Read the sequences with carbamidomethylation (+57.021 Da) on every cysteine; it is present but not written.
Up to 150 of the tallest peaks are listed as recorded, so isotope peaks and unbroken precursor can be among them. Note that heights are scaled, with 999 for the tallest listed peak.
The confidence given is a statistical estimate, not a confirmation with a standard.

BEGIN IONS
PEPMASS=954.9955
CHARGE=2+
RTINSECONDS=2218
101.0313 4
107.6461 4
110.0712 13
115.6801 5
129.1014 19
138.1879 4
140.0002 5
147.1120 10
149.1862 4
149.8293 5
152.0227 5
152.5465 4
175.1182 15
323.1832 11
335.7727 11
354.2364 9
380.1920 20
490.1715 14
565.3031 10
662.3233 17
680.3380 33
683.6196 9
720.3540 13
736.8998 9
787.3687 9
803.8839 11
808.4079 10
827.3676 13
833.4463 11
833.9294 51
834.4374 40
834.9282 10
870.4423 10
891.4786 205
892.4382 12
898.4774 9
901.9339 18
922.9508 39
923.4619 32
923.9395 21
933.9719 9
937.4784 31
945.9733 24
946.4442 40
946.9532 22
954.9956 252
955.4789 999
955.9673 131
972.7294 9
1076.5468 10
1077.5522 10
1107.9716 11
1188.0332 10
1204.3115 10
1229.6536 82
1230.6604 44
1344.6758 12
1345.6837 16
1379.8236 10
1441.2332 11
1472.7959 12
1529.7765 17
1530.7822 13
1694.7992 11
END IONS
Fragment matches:
H immonium	110.0712
y1	175.1182
int(HGK)	323.1832
b3	380.1920
b5	565.3031
b6-H2O	662.3233
b6	680.3380
y6	720.3540
y12^2	736.8998
y7	833.4463
y14^2	833.9294
y14^2 isotope	834.4374
p-H2O^2	945.9733
b8-NH3	946.4442
p^2	954.9956
b9	1076.5468
b9 isotope	1077.5522
y10	1229.6536
y10 isotope	1230.6604
y11	1344.6758
y11 isotope	1345.6837
y12	1472.7959
y13	1529.7765
y13 isotope	1530.7822
Candidate sequences:
#1 LEHGKDPWIIESELSR	almost certain, 99%
Formula: C85H133N23O27
Calculated mass: 1907.9741 Da
Intensity explained: 30%
Precursor neutral mass: 1907.976 Da

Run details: Experimental condition: run type: standard. MS/MS fragmentation: HCD. Origin: chemical peptide synthesis.